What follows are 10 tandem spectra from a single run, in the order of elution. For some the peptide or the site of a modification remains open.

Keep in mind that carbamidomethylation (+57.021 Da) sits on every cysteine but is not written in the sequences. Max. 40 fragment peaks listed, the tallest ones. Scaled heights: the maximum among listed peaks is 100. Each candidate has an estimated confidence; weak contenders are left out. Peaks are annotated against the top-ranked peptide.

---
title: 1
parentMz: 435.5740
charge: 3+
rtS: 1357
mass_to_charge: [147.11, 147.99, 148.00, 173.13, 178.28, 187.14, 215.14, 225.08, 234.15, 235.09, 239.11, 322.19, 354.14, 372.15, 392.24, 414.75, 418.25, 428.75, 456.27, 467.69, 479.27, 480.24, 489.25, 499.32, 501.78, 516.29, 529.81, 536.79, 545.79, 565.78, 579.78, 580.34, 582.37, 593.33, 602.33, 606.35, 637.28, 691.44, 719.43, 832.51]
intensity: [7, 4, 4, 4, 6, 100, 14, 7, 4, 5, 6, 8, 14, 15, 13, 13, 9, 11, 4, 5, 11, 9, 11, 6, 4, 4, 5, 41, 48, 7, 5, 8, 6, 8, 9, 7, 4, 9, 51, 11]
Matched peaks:
187.14  a(2)
545.79  y(10)++
536.79  y(10)-H2O++
372.15  y(3)
215.14  b(2)
354.14  y(3)-H2O
489.25  y(9)++
602.33  y(11)++
480.24  y(9)-H2O++
593.33  y(11)-H2O++
239.11  internal HT
235.09  y(2)
Leading candidate: TLLARAVAHHTD - 0.85
Molecular formula: C56H93N19O17 | Measured neutral mass: 1303.700 Da

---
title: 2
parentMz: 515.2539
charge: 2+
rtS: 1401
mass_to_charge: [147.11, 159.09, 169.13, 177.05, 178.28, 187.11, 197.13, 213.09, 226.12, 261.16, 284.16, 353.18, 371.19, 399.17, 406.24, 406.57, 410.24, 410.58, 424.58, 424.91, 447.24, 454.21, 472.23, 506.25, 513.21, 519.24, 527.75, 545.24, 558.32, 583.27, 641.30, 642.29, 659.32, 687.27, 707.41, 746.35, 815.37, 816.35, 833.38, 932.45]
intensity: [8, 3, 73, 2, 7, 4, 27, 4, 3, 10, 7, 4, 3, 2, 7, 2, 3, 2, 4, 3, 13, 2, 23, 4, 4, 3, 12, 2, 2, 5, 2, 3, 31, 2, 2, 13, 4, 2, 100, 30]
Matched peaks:
833.38  y(7)
169.13  a(2)
659.32  y(5)
932.45  y(8)
197.13  b(2)
746.35  y(6)
447.24  y(3)
261.16  y(2)
147.11  y(1)
284.16  b(3)
583.27  b(6)
513.21  internal PDWN
187.11  internal VS
506.25  prec-H2O++
213.09  internal PD
815.37  y(7)-H2O
353.18  b(4)-H2O
159.09  immonium W
371.19  b(4)
642.29  y(5)-NH3
816.35  y(7)-NH3
399.17  internal PDW
545.24  y(4)-NH3
641.30  y(5)-H2O
Leading candidate: PVSSPDWNK - 0.99
Molecular formula: C46H68N12O15 | Measured neutral mass: 1028.493 Da

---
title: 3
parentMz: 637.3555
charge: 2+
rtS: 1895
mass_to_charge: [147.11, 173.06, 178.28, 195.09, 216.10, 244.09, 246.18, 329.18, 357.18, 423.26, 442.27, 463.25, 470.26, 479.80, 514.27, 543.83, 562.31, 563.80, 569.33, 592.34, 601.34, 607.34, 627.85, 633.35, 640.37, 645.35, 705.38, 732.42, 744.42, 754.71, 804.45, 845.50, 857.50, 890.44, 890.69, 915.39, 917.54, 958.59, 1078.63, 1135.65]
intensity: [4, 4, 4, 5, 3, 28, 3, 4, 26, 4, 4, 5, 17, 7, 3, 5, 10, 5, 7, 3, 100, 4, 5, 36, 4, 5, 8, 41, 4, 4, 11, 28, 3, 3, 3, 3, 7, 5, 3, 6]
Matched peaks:
1135.65  y(10)
627.85  prec-H2O++
195.09  b(2)
563.80  b(10)++
147.11  y(1)
514.27  b(9)++
1078.63  y(9)
246.18  y(2)
Leading candidate: HGSDITRFLVK isolated at M+1 - 0.30
Measured neutral mass: 1272.696 Da (M+1 peak)

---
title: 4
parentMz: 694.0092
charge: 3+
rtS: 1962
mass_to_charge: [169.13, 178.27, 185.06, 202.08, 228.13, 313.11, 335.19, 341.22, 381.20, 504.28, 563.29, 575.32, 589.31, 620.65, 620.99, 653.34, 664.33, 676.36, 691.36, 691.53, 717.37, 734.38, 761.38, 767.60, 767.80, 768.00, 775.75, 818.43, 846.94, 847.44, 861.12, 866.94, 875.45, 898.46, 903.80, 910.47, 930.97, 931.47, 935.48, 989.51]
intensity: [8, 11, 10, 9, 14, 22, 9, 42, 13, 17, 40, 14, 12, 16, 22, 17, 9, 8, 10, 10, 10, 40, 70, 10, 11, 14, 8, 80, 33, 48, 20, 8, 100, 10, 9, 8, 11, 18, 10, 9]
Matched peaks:
875.45  y(17)++
818.43  y(15)++
761.38  y(7)
847.44  y(16)++ isotope
563.29  y(5)
734.38  y(13)++
846.94  y(16)++
313.11  b(3)-H2O
931.47  y(18)-NH3++ isotope
228.13  internal NL
381.20  y(7)++
930.97  y(18)-NH3++
185.06  b(2)-H2O
664.33  y(6)
335.19  y(3)
866.94  y(17)-NH3++
Leading candidate: N[Deamidated]SQGGPAPREPNLPTPMTSK - 0.50; or NSQ[Deamidated]GGPAPREPNLPTPMTSK - 0.40
Same sequence; the site is what is uncertain.
Measured neutral mass: 2079.006 Da

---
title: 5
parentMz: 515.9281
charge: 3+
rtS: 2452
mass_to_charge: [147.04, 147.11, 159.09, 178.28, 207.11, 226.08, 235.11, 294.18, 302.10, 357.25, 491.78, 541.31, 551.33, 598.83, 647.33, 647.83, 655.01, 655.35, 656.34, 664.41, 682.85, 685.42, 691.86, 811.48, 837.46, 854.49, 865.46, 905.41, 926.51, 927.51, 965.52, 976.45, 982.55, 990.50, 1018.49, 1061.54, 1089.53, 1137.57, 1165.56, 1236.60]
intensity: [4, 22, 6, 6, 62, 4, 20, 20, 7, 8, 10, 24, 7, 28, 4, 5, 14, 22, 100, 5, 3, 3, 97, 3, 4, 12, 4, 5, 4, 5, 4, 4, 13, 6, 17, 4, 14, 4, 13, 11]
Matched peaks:
147.11  y(1)
357.25  y(3)
551.33  y(5)
159.09  immonium W
927.51  y(8) isotope
664.41  y(6)
226.08  b(2)-H2O
926.51  y(8)
811.48  y(7)
Leading candidate: ENTSWDFLGHPLK isolated at M+2 - 0.85
Molecular formula: C71H102N18O21 | Measured neutral mass: 1544.762 Da (M+2 peak)

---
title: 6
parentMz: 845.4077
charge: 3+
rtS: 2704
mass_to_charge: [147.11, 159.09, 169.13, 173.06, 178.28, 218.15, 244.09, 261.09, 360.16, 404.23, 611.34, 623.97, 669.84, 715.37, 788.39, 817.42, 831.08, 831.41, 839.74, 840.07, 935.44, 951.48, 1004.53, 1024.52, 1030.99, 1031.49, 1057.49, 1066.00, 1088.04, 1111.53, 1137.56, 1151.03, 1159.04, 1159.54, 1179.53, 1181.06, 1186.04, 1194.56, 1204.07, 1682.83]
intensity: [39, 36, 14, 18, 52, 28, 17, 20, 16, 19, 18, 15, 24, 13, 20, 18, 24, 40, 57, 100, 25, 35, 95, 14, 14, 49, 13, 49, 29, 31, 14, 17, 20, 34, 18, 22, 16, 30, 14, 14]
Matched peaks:
840.07  prec-NH3+++ isotope
839.74  prec-NH3+++
1066.00  b(17)++
147.11  y(1)
159.09  immonium W
1159.54  b(18)++ isotope
1111.53  y(8)
1194.56  b(19)++
218.15  y(2)
669.84  y(10)++
1159.04  b(18)++
404.23  y(3)
173.06  b(1)
1179.53  b(10)-NH3
244.09  b(2)
1186.04  b(19)-NH3++
1024.52  y(16)++
1137.56  y(18)-NH3++
1057.49  b(17)-NH3++
Leading candidate: [Carbamyl]-EAENPREVLDQVCYRVEWAK - 0.40
Measured neutral mass: 2533.201 Da

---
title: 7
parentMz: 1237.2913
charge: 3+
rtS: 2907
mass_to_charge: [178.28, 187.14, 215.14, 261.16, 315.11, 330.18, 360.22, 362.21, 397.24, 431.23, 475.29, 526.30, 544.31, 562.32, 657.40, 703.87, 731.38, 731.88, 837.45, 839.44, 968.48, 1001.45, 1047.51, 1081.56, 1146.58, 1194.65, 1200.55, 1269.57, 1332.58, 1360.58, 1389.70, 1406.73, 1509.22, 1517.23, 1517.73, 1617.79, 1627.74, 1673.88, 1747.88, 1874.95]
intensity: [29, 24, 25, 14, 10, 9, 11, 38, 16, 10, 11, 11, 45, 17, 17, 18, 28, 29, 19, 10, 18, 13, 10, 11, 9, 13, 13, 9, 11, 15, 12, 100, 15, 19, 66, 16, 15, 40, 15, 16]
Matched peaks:
1406.73  y(12)
1517.73  y(27)++ isotope
544.31  b(5)-H2O
1673.88  y(15)
362.21  b(3)
215.14  b(2)
187.14  a(2)
837.45  y(15)++
1517.23  y(27)++
703.87  y(12)++
968.48  y(8)
657.40  b(6)-H2O
562.32  b(5)
1874.95  b(17)
261.16  y(2)
1194.65  y(10)
1389.70  y(12)-NH3
475.29  b(4)
1081.56  y(9)
360.22  y(3)
839.44  y(7)
315.11  internal CPG
Leading candidate: TLFLSIPESRSSIEDAQCPGLPDLIEENHVVNK isolated at M+2 - 0.85
Molecular formula: C161H259N43O55S | Measured neutral mass: 3708.852 Da (M+2 peak)

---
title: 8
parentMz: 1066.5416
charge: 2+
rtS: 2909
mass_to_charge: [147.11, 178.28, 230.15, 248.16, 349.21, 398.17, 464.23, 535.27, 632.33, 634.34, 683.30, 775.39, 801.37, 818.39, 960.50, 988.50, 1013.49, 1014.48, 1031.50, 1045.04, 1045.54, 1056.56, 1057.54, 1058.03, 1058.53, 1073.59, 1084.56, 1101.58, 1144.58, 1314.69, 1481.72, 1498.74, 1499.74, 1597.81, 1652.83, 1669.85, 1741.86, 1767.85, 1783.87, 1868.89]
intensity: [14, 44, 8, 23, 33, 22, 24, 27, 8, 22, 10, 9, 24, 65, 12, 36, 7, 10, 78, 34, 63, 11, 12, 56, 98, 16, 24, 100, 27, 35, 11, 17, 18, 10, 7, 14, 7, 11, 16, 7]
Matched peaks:
1101.58  b(9)
1058.53  prec-NH3++ isotope
1031.50  y(10)
818.39  b(6)
1058.03  prec-NH3++
988.50  b(8)
1314.69  y(13)
349.21  y(3)
1144.58  y(11)
535.27  y(5)
801.37  b(6)-NH3
464.23  y(4)
1084.56  b(9)-NH3
248.16  y(2)
398.17  internal PNGE
634.34  y(6)
1499.74  b(13) isotope
1498.74  b(13)
1073.59  a(9)
1783.87  b(16)
147.11  y(1)
960.50  a(8)
1057.54  prec-H2O++
1481.72  b(13)-NH3
1597.81  b(14)
1014.48  y(10)-NH3
230.15  y(2)-H2O
632.33  b(4)
1013.49  y(10)-H2O
Leading candidate: [Carbamyl]-RVWFADGILPNGEVADTTK - 0.65
Measured neutral mass: 2131.069 Da

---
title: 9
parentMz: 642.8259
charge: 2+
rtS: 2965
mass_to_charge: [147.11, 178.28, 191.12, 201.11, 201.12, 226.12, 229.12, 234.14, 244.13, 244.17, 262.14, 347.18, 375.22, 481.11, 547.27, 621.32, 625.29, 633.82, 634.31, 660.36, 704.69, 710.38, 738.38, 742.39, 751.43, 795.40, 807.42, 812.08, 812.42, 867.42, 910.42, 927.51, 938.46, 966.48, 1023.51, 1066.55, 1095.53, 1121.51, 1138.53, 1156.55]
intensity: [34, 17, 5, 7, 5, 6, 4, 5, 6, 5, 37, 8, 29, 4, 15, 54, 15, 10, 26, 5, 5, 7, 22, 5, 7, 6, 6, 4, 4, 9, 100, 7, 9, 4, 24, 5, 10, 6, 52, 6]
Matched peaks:
910.42  b(7)
1138.53  b(9)
262.14  y(2)
147.11  y(1)
375.22  y(3)
634.31  prec-NH3++
1023.51  b(8)
738.38  b(5)
547.27  y(5)
625.29  b(4)
633.82  prec-H2O++
938.46  y(8)
347.18  b(2)
710.38  a(5)
1121.51  b(9)-NH3
807.42  y(7)
244.13  y(2)-H2O
795.40  b(6)
660.36  y(6)
201.12  internal DL-CO
229.12  internal DL
Leading candidate: [Carbamyl]-FRMFIGDLDK - 0.80
Measured neutral mass: 1283.637 Da

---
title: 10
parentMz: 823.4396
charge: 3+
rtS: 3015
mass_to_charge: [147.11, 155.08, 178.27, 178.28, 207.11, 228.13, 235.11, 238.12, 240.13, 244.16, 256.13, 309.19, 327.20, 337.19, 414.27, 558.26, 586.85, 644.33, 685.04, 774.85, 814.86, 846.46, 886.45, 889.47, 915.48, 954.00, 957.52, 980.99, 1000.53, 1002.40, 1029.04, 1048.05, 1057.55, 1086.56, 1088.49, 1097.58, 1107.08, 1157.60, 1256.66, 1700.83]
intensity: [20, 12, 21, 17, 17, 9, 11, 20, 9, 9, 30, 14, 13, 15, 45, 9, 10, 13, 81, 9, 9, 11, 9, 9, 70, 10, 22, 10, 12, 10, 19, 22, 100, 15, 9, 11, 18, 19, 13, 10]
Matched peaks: none
Leading candidate: unassigned
Measured neutral mass: 2467.297 Da

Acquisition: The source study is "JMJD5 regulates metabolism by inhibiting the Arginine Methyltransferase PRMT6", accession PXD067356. Species listed for the study: Homo sapiens and Mus musculus. Sample details: genotype: JMJD5 catalytically dead mutant. Protease: trypsin. The measurements used Orbitrap Fusion Lumos as the mass spectrometer and HCD for fragmentation.